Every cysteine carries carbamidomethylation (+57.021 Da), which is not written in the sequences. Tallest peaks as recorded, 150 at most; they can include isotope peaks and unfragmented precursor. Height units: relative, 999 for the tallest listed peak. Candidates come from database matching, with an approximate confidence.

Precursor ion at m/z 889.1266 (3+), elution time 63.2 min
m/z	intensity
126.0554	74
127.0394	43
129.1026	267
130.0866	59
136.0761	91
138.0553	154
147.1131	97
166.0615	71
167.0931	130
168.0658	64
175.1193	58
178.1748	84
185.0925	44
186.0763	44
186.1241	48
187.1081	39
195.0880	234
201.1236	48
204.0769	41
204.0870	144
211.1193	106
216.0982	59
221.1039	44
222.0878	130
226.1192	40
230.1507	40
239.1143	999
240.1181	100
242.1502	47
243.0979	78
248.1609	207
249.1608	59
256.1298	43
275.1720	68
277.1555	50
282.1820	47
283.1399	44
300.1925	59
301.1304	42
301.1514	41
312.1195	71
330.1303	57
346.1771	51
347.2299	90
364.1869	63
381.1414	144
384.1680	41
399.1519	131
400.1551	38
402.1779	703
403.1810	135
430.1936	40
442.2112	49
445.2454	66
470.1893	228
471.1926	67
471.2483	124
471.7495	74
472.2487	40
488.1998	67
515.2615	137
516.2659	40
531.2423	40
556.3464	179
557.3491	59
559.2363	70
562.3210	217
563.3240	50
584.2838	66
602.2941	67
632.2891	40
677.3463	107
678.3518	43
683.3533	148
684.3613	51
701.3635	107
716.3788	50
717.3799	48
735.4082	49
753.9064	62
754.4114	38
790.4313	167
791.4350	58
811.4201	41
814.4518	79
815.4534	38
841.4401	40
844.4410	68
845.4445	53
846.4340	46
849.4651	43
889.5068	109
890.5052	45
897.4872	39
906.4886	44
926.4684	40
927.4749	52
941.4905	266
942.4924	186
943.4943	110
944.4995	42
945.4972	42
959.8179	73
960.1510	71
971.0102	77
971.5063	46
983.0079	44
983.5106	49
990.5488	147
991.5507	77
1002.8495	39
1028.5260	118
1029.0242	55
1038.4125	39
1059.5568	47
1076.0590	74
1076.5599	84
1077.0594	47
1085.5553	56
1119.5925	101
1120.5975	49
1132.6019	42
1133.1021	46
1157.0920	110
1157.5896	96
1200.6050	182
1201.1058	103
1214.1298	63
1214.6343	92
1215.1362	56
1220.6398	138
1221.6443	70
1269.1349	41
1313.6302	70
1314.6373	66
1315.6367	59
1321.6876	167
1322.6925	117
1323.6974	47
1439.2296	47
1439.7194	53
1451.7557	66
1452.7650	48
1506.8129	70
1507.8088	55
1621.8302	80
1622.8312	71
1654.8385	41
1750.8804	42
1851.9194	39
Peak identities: 147.1131 (y1) | 248.1609 (y2) | 347.2299 (y3) | 562.3210 (y5) | 677.3463 (y6) | 790.4313 (y7) | 990.5488 (y9) | 1119.5925 (y10) | 1220.6398 (y11) | 1321.6876 (y12) | 1506.8129 (y14) | 753.9064 (y14^2+) | 1621.8302 (y15) | 811.4201 (y15^2+) | 1750.8804 (y16) | 1851.9194 (y17) | 926.4684 (y17^2+) | 983.0079 (y18^2+) | 1076.0590 (y20^2+) | 1132.6019 (y21^2+) | 1214.1298 (y22^2+) | 239.1143 (b2) | 402.1779 (b3) | 515.2615 (b4) | 602.2941 (b5) | 701.3635 (b6) | 814.4518 (b7) | 129.1026 (y1-H2O) | 130.0866 (y1-NH3) | 230.1507 (y2-H2O) | 221.1039 (b2-H2O) | 384.1680 (b3-H2O) | 584.2838 (b5-H2O) | 683.3533 (b6-H2O) | 897.4872 (b8-H2O) | 1200.6050 (b22-H2O^2+) | 211.1193 (a2) | 186.1241 (internal GK) | 187.1081 (internal SV) | 201.1236 (internal IS) | 216.0982 (internal SQ) | 249.1608 (internal YI-CO) | 277.1555 (internal YI) | 282.1820 (internal ISV-H2O) | 300.1925 (internal ISV) | 301.1304 (internal HY) | 301.1514 (internal N(+0.98)GK) | 346.1771 (internal YIS-H2O) | 364.1869 (internal YIS) | 430.1936 (internal EN(+0.98)GK) | 136.0761 (Y immonium) | 240.1181 (b2 M+1) | 403.1810 (b3 M+1) | 516.2659 (b4 M+1) | 563.3240 (y5 M+1) | 678.3518 (y6 M+1) | 684.3613 (b6-H2O M+1) | 754.4114 (y14^2+ M+1) | 791.4350 (y7 M+1) | 815.4534 (b7 M+1) | 983.5106 (y18^2+ M+1) | 991.5507 (y9 M+1) | 1076.5599 (y20^2+ M+1) | 1077.0594 (y20^2+ M+2) | 1120.5975 (y10 M+1) | 1133.1021 (y21^2+ M+1) | 1201.1058 (b22-H2O^2+ M+1) | 1214.6343 (y22^2+ M+1) | 1215.1362 (y22^2+ M+2) | 1221.6443 (y11 M+1) | 1322.6925 (y12 M+1) | 1323.6974 (y12 M+2) | 1507.8088 (y14 M+1) | 1622.8312 (y15 M+1)
Best match: THYISVLTEN(+0.98)GKTTETVLDSQVTK
Match confidence: 99%
Alternative assignments: none close
Molecular formula: C115H189N29O43
Precursor error: +3.2 ppm
Explained intensity: 56%
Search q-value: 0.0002
Precursor neutral mass: 2664.358 Da

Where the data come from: Protease for the digest: trypsin. Fragmentation by HCD; spectra measured on Orbitrap Fusion Lumos.